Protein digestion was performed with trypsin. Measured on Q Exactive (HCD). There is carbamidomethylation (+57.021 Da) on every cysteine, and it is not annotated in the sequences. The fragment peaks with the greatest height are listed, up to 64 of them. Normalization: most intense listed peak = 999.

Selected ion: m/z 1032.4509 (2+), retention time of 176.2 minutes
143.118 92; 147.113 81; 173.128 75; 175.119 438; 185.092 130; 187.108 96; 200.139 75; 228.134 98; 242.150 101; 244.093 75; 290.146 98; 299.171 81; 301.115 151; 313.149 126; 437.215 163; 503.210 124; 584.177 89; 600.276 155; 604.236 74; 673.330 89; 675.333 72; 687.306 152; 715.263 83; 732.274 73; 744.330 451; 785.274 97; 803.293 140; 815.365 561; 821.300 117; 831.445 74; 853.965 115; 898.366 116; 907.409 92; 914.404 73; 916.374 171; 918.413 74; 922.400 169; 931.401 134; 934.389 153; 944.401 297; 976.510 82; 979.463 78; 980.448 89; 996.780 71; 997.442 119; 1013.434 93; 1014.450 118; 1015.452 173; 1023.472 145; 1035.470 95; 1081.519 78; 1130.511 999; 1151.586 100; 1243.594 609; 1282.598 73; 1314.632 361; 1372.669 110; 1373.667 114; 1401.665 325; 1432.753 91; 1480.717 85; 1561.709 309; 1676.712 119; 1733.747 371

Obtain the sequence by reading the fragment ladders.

Converting the precursor at m/z 1032.4509 (2+) to neutral mass gives 2062.887 Da.

y series, read from the C-terminus, starting from water plus a proton (19.018):
y1 175.119: +156.101 = R
y2 290.146: +115.027 = D
y3 437.215: +147.069 = F
y4 600.276: +163.061 = Y
y5 687.306: +87.030 = S
y6 744.330: +57.024 = G
y7 815.365: +71.035 = A
y8 944.401: +129.036 = E
y10 1130.511: +186.110 = tentatively S + V, order unknown
y11 1243.594: +113.083 = L/I
y12 1314.632: +71.038 = A
y13 1401.665: +87.033 = S
y14 1561.709: +160.044 = C(+57.02)
y16 1733.747: +172.038 = tentatively D + G, order unknown
Remaining mass between the last y ion and MH+: 330.15 = a gap that this step does not resolve

b ions read from the N-terminal end; the starting point is a proton (1.007):
b ion 503.210: +502.203 = a gap that this step does not resolve
b ion 821.300: +318.090 = a gap that this step does not resolve
b ion 934.389: +113.089 = L/I

These steps get as far as {330.15}{172.038}CSAL{186.110}EAGSYFDR, leaving the gaps open. Any L could be I.

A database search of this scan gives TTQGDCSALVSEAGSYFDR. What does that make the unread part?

The gap of 330.15 is TTQ, calculated 330.154.
The gap of 172.038 is GD, calculated 172.048.
The gap of 186.110 is VS, calculated 186.100.
Total: 2062.890 Da calculated, 2062.887 Da from the precursor.

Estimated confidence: confident, 99%
Fragment matches:
175.119 → y1
290.146 → y2
437.215 → y3
600.276 → y4
687.306 → y5
744.330 → y6
815.365 → y7
944.401 → y8
1130.511 → y10
1243.594 → y11
1314.632 → y12
1401.665 → y13
1561.709 → y14
1676.712 → y15
1733.747 → y16
931.401 → y17²⁺
503.210 → b5
821.300 → b8
934.389 → b9
1013.434 → y9-H2O
922.400 → y17-H2O²⁺
185.092 → b2-H2O
313.149 → b3-H2O
803.293 → b8-H2O
916.374 → b9-H2O
1015.452 → b10-H2O
187.108 → VS internal
301.115 → QGD internal